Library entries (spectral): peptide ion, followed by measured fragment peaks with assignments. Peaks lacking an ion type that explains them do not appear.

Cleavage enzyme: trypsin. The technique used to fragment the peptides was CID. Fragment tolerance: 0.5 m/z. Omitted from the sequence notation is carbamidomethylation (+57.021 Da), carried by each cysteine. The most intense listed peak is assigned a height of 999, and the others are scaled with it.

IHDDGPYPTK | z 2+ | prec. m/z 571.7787
515.3 <999> = y9++
892.2 <652> = y8
251.1 <357> = b2
893.1 <351> = y8 isotope
562.8 <219> = prec-H2O++
662.2 <214> = y6
345.1 <177> = y3
481.1 <155> = b4
798.0 <145> = b7
777.1 <139> = y7
234.0 <104> = b2-NH3
366.1 <70> = b3
799.1 <66> = b7 isotope
663.1 <60> = y6 isotope
506.2 <57> = y9-H2O++
778.1 <54> = y7 isotope
482.1 <41> = b4 isotope
538.0 <27> = b5
996.1 <25> = b9
223.2 <21> = a2
367.0 <16> = b3 isotope
Estimated probability: 0.99